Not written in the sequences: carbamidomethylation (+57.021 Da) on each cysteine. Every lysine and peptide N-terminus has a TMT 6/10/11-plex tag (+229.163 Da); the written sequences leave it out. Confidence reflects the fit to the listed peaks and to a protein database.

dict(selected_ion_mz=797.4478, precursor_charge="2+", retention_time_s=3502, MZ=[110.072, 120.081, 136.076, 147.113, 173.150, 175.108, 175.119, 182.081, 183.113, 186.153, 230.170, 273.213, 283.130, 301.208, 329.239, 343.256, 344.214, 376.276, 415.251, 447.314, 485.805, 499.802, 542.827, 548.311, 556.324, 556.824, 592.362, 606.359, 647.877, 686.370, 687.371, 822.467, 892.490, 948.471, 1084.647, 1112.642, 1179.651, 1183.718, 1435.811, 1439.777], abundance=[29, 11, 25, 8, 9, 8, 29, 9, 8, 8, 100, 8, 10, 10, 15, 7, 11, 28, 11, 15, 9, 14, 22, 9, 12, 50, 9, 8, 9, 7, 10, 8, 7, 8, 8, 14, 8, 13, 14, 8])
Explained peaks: {"376.276": "y1+ +K", "447.314": "y2+ +A", "1179.651": "y8+", "301.208": "b1+ +A", "415.251": "b2+ +N", "273.213": "a1+", "136.076": "immonium Y", "230.170": "tag ion"}
Peptide candidates:
1. ANPELTEYAK | 90%
PTMs: only the fixed ones
Precursor mass error: -0.3 ppm
Share of listed intensity explained: 34%
Bonds covered: 4 of 9
Species: Drosophila melanogaster
Residues the ladder does not order: P3-Y8

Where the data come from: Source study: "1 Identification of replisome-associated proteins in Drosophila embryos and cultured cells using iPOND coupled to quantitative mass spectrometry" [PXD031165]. Species: Drosophila melanogaster. The digestion used trypsin. Fragmentation by HCD.